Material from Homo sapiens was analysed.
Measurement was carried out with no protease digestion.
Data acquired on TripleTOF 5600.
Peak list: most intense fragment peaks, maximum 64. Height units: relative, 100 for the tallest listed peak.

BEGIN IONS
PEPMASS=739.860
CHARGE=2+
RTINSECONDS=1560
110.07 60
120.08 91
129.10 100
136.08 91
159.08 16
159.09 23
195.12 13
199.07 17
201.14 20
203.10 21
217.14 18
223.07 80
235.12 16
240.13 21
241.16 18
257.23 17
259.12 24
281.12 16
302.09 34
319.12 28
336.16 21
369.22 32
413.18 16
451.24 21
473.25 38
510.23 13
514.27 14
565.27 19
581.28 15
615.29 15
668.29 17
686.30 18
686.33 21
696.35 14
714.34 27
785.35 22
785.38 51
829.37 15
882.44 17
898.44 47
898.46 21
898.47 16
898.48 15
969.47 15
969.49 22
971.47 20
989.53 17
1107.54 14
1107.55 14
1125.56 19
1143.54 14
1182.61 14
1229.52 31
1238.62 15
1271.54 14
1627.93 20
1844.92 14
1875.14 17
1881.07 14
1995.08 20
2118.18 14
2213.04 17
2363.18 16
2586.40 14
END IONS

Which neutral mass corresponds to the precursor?
1477.705 Da, from (m/z − 1.00728) × 2.

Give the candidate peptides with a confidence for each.
#1 VPSTEAEALASSLM(ox)G, 99%

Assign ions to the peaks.
159.08 (y2-CH4SO+) | 223.07 (y2+) | 336.16 (y3+) | 510.23 (y5+) | 514.27 (b5+) | 581.28 (y6+) | 696.35 (b7-H2O+) | 714.34 (b7+) | 785.38 (b8+) | 898.46 (b9+) | 969.49 (b10+) | 1125.56 (b12-H2O+) | 1143.54 (b12+) | 1238.62 (b13-H2O+)

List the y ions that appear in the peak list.
y2, y3, y5 and y6.

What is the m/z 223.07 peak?
The m/z 223.07 peak is y2+, meaning the last 2 residues (MG), charge 1+.

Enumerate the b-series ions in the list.
b5, b7, b8, b9, b10 and b12.

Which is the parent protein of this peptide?
Rab GDP dissociation inhibitor beta (GDI2, P50395), residues 119 to 133.